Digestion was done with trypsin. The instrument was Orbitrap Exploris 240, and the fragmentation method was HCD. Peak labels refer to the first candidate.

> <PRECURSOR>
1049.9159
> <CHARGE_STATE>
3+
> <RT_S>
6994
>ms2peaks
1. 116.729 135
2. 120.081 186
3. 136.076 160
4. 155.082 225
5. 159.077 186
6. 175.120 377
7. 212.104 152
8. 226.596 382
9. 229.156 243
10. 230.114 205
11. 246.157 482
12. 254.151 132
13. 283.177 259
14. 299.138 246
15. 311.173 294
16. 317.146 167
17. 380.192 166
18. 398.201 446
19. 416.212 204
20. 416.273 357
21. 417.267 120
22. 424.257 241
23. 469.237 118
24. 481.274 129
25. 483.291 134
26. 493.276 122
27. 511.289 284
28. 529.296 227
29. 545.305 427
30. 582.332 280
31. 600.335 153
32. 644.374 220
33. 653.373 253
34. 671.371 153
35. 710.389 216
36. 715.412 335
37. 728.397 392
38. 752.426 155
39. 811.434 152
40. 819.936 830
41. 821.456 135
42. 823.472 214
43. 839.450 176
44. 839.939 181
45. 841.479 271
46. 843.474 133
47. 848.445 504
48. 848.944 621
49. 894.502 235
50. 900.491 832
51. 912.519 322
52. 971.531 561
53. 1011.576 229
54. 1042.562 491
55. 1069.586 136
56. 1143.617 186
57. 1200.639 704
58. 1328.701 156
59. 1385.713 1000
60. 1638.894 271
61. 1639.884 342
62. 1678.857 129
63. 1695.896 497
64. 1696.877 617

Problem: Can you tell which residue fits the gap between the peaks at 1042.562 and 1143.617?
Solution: Spacing 101.055 -> threonine (T), residue mass 101.048.

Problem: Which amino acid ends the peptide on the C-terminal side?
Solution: R (arginine).

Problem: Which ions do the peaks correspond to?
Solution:
- 155.08: int(GP)
- 159.08: b2+
- 175.12: y1+
- 212.10: b3-H2O+
- 230.11: b3+
- 246.16: y2+
- 254.15: int(PGV)
- 299.14: b4-H2O+
- 311.17: int(GPGV)
- 317.15: b4+
- 398.20: b5-H2O+
- 416.21: b5+
- 511.29: b6-H2O+
- 529.30: b6+
- 545.31: y5+
- 582.33: b7-H2O+
- 600.34: b7+
- 644.37: y6+
- 671.37: b8+
- 710.39: b9-H2O+
- 715.41: y7+
- 728.40: b9+
- 819.94: y18++
- 823.47: b10-H2O+
- 839.45: y19-H2O++
- 839.94: y19-NH3++
- 841.48: b10+
- 843.47: y8+
- 848.45: y19++
- 848.94: y19++ iso1
- 894.50: b11-H2O+
- 900.49: y9+
- 912.52: b11+
- 971.53: y10+
- 1011.58: b12+
- 1042.56: y11+
- 1143.62: y12+
- 1200.64: y13+
- 1328.70: y14+
- 1385.71: y15+
- 1678.86: y19-NH3+
- 1695.90: y19+

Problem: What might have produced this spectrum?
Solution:
#1 SAASVIAAGLAVGLASIGPGVGQGTAAGQAVEGIAR: very strong

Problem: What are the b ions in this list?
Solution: b2, b3, b4, b5, b6, b7, b8, b9, b10, b11 and b12.